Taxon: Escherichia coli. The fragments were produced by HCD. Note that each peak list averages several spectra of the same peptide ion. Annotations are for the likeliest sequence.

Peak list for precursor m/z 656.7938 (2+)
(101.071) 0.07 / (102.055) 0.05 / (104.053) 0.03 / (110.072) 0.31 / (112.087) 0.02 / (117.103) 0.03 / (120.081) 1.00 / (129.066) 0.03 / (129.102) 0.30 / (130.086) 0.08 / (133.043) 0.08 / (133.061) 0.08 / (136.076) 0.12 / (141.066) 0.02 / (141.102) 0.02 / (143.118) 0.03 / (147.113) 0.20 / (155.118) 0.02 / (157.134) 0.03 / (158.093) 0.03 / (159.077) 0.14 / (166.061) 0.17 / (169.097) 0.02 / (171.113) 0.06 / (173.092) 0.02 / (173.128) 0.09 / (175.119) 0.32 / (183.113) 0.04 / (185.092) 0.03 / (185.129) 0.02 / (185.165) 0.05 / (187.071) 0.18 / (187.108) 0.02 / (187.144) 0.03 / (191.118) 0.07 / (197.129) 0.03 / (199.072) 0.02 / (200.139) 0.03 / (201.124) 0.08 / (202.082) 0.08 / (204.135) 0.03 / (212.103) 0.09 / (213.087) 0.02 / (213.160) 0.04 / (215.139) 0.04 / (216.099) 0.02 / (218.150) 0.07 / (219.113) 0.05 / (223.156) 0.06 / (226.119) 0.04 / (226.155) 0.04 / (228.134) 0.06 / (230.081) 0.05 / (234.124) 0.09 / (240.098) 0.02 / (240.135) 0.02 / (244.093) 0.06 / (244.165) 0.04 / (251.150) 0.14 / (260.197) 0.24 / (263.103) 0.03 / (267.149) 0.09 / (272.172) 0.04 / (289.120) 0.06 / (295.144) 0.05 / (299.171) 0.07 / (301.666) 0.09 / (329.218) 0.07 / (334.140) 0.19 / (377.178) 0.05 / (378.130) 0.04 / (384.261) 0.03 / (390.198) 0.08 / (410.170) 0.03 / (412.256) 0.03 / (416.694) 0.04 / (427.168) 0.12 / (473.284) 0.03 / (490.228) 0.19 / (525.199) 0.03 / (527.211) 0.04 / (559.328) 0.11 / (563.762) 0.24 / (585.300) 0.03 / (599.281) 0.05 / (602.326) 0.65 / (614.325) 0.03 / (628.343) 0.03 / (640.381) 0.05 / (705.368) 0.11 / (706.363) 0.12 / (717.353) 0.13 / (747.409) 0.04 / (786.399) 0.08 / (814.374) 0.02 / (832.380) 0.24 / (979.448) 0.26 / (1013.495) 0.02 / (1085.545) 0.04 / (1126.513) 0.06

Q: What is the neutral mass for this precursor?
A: Evaluating 2 × (m/z − 1.00728) gives 1311.573 Da.

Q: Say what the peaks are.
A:
175.119 → y1 +R
377.178 → y3 +SD
602.326 → y5 +PK
301.666 → y5 2+
717.353 → y6 +D
832.380 → y7 +D
416.694 → y7 2+
979.448 → y8 +F
490.228 → y8 2+
1126.513 → y9 +F
563.762 → y9 2+
599.281 → y10 2+ +A
187.071 → b2 +DA
334.140 → b3 +F
158.093 → y1-NH3
585.300 → y5-NH3
814.374 → y7-H2O
159.077 → a2
185.092 → int DP-CO
191.118 → int AF-CO
213.087 → int DP
219.113 → int AF
226.155 → int PK
263.103 → int FD
267.149 → int FF-CO
295.144 → int FF
378.130 → int FDD
410.170 → int FFD
525.199 → int FFDD
112.087 → immonium R-NH3
120.081 → immonium F

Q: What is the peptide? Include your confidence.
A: DAFFDDPKSDR
Assignment confidence: 99%
Runners-up: none in contention

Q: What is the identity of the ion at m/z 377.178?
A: m/z 377.178: y3, the last 3 residues (SDR), charge 1+.

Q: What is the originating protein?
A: Glutamate/aspartate import ATP-binding protein GltL (gltL, P0AAG3), residues 221 to 231.

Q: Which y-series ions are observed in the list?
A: y1, y3, y5, y6, y7, y8, y9 and y10.